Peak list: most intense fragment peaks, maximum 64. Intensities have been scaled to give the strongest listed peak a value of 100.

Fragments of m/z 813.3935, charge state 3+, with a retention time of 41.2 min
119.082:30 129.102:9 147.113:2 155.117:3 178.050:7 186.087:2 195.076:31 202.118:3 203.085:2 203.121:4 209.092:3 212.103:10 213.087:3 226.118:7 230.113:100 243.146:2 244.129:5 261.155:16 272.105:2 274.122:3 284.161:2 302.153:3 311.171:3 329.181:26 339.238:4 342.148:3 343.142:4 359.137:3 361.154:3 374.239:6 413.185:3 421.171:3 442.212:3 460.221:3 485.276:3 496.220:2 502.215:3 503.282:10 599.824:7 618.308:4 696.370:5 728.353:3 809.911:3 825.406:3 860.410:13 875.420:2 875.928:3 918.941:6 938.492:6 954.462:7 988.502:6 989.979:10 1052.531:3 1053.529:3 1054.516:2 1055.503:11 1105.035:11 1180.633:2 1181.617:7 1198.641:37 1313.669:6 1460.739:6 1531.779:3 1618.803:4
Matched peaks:
y1 +K	147.11
y2 +N	261.16
y3 +I	374.24
y4 +E	503.28
y5 +D	618.31
y7 +NQ	860.41
y8 +K	988.50
y10 +PL	1198.64
y10(2+)	599.82
y11 +D	1313.67
y12 +F	1460.74
y13 +A	1531.78
y14 +S	1618.80
y14(2+)	809.91
y15(2+) +M	875.42
y16(2+) +S	918.94
y17(2+) +A	954.46
y18(2+) +A	989.98
y19(2+) +M	1055.50
y20(2+) +V	1105.04
b2 +TQ	230.11
b3 +V	329.18
b4 +M	460.22
y1-H2O	129.10
y2-H2O	243.15
y2-NH3	244.13
y4-H2O	485.28
y6-H2O	728.35
y10-H2O	1180.63
y10-NH3	1181.62
b2-H2O	212.10
b2-NH3	213.09
b3-H2O	311.17
b4-H2O	442.21
a2	202.12
int(MA)	203.09
int(MAA)	274.12
int(VMA)	302.15
int(PLK)	339.24
int(MAAS)	361.15
int(SAFD)	421.17
int(PLKNQD)	696.37
y15(2+) isotope	875.93
Ranked matches:
* TQVMAASMSAFDPLKNQDEINK (prob. 0.99)
Chemical formula: C103H168N28O36S2 | Calculated mass: 2437.1617 Da | Bond coverage: 18 of 21 | Organism: Homo sapiens | Observed mass: 2437.159 Da

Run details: The origin of the sample is Homo sapiens. The spectra were recorded with HCD fragmentation.